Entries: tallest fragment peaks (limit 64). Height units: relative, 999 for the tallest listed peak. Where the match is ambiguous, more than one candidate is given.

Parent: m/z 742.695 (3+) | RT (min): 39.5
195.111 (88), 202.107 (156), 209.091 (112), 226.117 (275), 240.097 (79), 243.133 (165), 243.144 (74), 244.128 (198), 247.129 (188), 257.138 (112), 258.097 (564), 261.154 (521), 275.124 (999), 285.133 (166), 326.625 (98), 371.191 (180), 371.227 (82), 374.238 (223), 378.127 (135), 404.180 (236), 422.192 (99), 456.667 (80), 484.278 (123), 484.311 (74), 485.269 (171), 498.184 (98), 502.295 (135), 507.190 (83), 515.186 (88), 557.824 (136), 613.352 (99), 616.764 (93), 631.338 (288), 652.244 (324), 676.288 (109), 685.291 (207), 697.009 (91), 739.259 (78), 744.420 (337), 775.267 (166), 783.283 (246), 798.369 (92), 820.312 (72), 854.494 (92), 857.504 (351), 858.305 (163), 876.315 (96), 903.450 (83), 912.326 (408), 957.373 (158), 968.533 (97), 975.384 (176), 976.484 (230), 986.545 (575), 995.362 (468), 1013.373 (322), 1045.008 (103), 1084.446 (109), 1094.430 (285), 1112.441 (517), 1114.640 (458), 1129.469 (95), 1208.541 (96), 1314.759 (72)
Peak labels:
m/z 261.154: y2
m/z 374.238: y3
m/z 502.295: y4
m/z 631.338: y5
m/z 744.420: y6
m/z 857.504: y7
m/z 986.545: y8
m/z 1114.640: y9
m/z 557.824: y9^2
m/z 1314.759: y11
m/z 976.484: y16^2
m/z 1045.008: y17^2
m/z 697.009: y17^3
m/z 275.124: b2
m/z 422.192: b3
m/z 652.244: b5
m/z 326.625: b5^2
m/z 783.283: b6
m/z 912.326: b7
m/z 456.667: b7^2
m/z 1013.373: b8
m/z 507.190: b8^2
m/z 1112.441: b9
m/z 685.291: b11^2
m/z 798.369: b13^2
m/z 243.144: y2-H2O
m/z 244.128: y2-NH3
m/z 485.269: y4-NH3
m/z 968.533: y8-H2O
m/z 404.180: b3-H2O
m/z 995.362: b8-H2O
m/z 498.184: b8-H2O^2
m/z 1094.430: b9-H2O
m/z 676.288: b11-H2O^2
m/z 247.129: a2
m/z 1084.446: a9
m/z 243.133: int. EI
m/z 257.138: int. HF-CO
m/z 285.133: int. HF
m/z 371.191: int. LEQ
m/z 371.227: int. KEI
m/z 378.127: int. FDD
m/z 484.278: int. ILEQ
m/z 484.311: int. KEIL
m/z 515.186: int. HFDD
Top candidate: HHFDDMETVKEILEQLNK (99%)
Mods: none; Chemical formula: C97H152N26O32S; Intensity explained: 79%; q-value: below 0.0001; Species: Flavobacterium johnsoniae; Precursor neutral mass: 2225.063 Da; Residues whose order the peaks leave open: N17-K18

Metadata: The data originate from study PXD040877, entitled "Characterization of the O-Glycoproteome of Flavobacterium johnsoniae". The sample material stems from Flavobacterium johnsoniae UW101. Recorded for this sample: strain: UW101; material: soluble fraction; extract: SDS-PAGE gel bands, trypsin digest. Proteins were digested with trypsin. The experiment used Orbitrap Fusion Lumos as its mass spectrometer.